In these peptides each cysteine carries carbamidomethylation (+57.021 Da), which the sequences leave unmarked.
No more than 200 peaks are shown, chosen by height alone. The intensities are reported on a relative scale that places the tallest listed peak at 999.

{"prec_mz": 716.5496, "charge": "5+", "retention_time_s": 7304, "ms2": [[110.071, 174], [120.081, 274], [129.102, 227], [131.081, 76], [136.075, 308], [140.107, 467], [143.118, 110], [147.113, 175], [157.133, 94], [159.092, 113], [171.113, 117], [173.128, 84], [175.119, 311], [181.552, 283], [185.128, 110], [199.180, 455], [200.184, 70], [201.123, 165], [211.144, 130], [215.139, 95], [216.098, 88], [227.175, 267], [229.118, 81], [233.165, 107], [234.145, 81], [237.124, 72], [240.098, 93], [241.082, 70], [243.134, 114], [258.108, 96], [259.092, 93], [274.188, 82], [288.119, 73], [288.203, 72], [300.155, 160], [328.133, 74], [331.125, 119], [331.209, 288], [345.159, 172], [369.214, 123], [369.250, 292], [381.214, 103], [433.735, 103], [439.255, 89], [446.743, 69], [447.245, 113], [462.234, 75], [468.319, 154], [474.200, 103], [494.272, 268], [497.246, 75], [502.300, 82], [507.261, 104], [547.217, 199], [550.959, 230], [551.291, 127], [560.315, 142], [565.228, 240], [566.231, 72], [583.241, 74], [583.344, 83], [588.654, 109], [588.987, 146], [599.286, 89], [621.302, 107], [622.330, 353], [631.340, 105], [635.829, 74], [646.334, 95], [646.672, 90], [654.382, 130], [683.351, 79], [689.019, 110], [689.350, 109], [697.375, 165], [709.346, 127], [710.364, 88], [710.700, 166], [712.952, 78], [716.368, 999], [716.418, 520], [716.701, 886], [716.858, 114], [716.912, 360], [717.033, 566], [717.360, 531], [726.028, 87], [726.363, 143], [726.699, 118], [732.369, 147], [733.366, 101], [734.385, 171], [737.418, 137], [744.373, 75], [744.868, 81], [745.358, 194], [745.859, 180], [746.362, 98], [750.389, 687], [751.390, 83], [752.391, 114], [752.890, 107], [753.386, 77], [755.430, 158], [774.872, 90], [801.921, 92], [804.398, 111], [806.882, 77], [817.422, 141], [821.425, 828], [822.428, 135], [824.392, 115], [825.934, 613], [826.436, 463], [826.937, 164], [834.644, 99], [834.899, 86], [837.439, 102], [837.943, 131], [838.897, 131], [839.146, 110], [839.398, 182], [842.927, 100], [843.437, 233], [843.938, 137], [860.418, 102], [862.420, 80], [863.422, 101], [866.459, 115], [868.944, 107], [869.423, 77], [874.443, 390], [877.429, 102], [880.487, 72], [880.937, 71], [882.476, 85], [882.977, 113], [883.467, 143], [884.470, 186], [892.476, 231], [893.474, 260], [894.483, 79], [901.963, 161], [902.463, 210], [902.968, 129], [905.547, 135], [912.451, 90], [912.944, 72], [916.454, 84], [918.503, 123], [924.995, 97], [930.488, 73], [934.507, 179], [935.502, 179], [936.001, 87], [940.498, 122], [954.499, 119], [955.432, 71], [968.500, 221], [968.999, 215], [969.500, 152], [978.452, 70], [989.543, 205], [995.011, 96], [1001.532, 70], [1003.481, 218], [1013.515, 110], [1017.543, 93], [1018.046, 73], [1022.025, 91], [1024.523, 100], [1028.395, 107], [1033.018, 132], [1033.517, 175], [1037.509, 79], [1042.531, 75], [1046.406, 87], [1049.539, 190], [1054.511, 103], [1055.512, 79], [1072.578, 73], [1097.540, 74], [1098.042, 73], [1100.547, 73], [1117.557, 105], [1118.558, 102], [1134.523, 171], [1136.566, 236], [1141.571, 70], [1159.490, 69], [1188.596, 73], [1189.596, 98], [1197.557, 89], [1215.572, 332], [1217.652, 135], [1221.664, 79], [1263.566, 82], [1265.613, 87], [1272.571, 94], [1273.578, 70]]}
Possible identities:
  LLEQWEKDDDIEEGDLPEHK[Propionyl]RPSAPVDFSK, 0.35
Observed mass: 3577.712 Da
Labelled peaks: 825.934 (y14 2+), 826.436 (y14 2+ isotope), 199.180 (a2), 120.081 (F immonium), 227.175 (b2), 550.959 (y14 3+), 129.102 (y1-H2O), 968.500 (y17 2+), 968.999 (y17 2+ isotope), 147.113 (y1), 1033.517 (y18 2+ isotope), 110.071 (H immonium), 826.937 (y14 2+ 2nd isotope), 969.500 (y17 2+ 2nd isotope), 588.987 (y15 3+ isotope), 817.422 (y14-NH3 2+), 1033.018 (y18 2+), 551.291 (y14 3+ isotope), 882.977 (y15 2+ isotope), 159.092 (W immonium), 689.019 (y18 3+), 588.654 (y15 3+), 689.350 (y18 3+ isotope), 381.214 (y3), 1272.571 (b10), 882.476 (y15 2+), 234.145 (y2), 712.952 (precursor-H2O 5+), 1097.540 (y19 2+), 1098.042 (y19 2+ isotope), 1273.578 (b10 isotope), 200.184 (a2 isotope)

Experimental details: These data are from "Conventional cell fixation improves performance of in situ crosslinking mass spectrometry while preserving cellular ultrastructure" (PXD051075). The study's record names Escherichia coli and Homo sapiens. Sample conditions: strain: A549; material: cells; treatment: 4% formaldehyde fixation; dose: 1 mM labeling reagent; time: 30 min labeling; medium: Ham's F-12K with 10% FBS. Digestion was done with trypsin. The measurements used Orbitrap Eclipse as the mass spectrometer and HCD for fragmentation.